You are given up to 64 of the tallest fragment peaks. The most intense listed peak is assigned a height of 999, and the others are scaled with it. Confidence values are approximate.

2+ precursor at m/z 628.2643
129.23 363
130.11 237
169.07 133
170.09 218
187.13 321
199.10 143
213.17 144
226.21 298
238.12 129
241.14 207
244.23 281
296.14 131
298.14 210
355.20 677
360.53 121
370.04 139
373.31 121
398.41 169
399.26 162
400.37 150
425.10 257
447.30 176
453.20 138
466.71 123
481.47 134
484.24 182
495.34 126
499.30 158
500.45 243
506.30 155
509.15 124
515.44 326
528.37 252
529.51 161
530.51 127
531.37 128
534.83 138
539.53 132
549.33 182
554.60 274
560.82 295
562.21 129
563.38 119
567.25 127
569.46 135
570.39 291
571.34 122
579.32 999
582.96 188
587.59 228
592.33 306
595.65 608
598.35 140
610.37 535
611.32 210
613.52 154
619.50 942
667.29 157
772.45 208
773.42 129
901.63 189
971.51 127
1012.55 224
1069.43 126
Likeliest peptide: QPES(ph)LHT(ph)RK (less likely); else PQES(ph)LHT(ph)RK (less likely)
The peaks leave doubt about the order of one residue pair.
Peak annotations under the best match: 484.24 = y(3); 901.63 = y(6); 226.21 = b(2); 355.20 = b(3); 772.45 = b(6); 129.23 = y(1)-H2O; 515.44 = y(8)-H3PO4^2; 579.32 = parent-H3PO4^2; 619.50 = parent-H2O^2; 773.42 = b(6)+i

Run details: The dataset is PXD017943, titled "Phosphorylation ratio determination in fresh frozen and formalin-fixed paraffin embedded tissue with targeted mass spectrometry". The sample analysed here came from Homo sapiens. Sample details: material: fresh frozen brain tissue; clinical group: glioblastoma multiforme. Spectra were acquired on Orbitrap Fusion Lumos. MS2 resolution: low (0.5 m/z tolerance).